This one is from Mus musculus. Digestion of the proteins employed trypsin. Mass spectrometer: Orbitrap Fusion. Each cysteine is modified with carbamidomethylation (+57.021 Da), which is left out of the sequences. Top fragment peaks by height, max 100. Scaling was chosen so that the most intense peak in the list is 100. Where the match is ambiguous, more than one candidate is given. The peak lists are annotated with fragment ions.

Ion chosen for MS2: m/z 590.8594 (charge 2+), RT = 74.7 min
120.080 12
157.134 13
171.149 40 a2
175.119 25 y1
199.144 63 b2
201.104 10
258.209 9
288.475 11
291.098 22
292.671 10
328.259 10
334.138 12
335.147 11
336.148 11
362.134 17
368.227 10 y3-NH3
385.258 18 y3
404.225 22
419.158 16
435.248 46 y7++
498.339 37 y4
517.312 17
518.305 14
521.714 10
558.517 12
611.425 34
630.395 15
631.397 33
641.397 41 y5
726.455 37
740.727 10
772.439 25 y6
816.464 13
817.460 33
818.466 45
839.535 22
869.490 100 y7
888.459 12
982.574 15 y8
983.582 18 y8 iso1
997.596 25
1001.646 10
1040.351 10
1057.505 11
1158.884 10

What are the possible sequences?
1. VVLPME[Methyl]LPIR (prob. 0.90)

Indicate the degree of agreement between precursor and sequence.
theoretical_mz=590.8598; error=-0.6 ppm.

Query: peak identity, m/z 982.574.
The annotation at m/z 982.574 is y8, which stands for the last 8 residues (LPMELPIR), charge 1+.

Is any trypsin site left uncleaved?
None.

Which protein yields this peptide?
Cytochrome c oxidase subunit 2 (Mtco2, P00405), residues 142 to 151; it is shared, with other genes numbering 1.